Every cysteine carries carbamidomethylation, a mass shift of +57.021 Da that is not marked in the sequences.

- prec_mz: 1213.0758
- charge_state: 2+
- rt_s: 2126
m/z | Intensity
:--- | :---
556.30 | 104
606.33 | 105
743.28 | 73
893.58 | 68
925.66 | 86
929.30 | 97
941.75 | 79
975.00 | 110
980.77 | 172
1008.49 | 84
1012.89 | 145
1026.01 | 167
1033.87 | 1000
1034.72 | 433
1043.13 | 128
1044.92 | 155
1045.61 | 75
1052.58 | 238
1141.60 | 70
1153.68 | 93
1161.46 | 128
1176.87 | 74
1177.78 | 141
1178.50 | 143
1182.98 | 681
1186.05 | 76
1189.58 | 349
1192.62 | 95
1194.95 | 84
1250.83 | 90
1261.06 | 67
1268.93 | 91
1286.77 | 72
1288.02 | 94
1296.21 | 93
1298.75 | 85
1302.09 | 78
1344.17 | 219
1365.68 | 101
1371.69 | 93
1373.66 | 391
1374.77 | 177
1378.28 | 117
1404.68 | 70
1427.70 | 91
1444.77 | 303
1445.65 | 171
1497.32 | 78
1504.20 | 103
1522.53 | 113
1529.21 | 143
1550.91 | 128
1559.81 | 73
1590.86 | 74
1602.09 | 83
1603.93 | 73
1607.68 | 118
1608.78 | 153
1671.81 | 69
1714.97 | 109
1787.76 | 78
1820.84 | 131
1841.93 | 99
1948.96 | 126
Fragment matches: y12+ 1373.66; y13+ 1444.77; b9+ 1052.58; y12+ isotope 1374.77; y13+ isotope 1445.65; b17-H2O+ 1948.96; y14+ 1607.68; y5+ 606.33; a5+ 556.30; y16+ 1841.93; y10-H2O+ 1153.68; y13-NH3+ 1427.70; y9+ 1008.49; y14-NH3+ 1590.86; b14+ 1603.93; y11+ 1286.77; y8+ 893.58
Sequences that fit:
- LLEEVSFYASDYDADTFVVNK | probable
Molecular formula: C111H161N23O38; Calculated mass: 2424.1373 Da; Error: -0.1 ppm; Bond coverage: 9 of 20; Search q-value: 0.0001; Precursor neutral mass: 2424.137 Da; Order not fixed by the main ion series: L1-V5, S6-F7, D11-Y12, D15-T16, F17-K21

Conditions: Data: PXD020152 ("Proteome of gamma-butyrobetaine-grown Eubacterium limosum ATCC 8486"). The biological material was derived from Eubacterium limosum. Sample conditions: strain: ATCC 8486; genome: CP019962.1; material: cells; treatment: gamma-butyrobetaine as growth substrate; dose: 50 mM; medium: defined anaerobic low salt medium. The sample was digested using trypsin. What were the spectra measured on? Orbitrap Fusion. Fragments were measured at unit resolution, so match them within 0.5 m/z.